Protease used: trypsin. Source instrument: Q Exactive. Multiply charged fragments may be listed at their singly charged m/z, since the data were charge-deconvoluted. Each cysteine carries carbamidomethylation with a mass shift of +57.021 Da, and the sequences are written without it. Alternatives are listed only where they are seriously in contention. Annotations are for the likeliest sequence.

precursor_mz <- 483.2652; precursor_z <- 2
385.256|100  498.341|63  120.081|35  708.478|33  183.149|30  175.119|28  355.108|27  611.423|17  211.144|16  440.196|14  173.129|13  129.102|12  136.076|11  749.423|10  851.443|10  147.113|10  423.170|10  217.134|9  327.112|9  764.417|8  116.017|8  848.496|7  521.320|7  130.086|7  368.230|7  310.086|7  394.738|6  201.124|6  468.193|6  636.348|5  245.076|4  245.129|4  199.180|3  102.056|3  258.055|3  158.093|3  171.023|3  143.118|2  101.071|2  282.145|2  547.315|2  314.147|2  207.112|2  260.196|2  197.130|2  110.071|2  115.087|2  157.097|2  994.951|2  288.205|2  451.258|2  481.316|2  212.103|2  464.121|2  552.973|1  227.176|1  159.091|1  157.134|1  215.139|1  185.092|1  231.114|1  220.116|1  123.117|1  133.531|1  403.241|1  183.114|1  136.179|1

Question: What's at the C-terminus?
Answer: Arginine, R.

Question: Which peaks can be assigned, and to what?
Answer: 175.119 (y(1)) | 288.205 (y(2)) | 385.256 (y(3)) | 498.341 (y(4)) | 611.423 (y(5)) | 708.478 (y(6)) | 258.055 (b(2)) | 355.108 (b(3)) | 468.193 (b(4)) | 158.093 (y(1)-NH3) | 368.230 (y(3)-NH3) | 481.316 (y(4)-NH3) | 394.738 (y(7)-NH3++) | 327.112 (a(3)) | 440.196 (a(4)) | 183.149 (int(PI-CO)) | 199.180 (int(II-CO)) | 211.144 (int(PI)) | 227.176 (int(II))

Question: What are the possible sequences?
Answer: CN(-nh3)PIIPLR 90%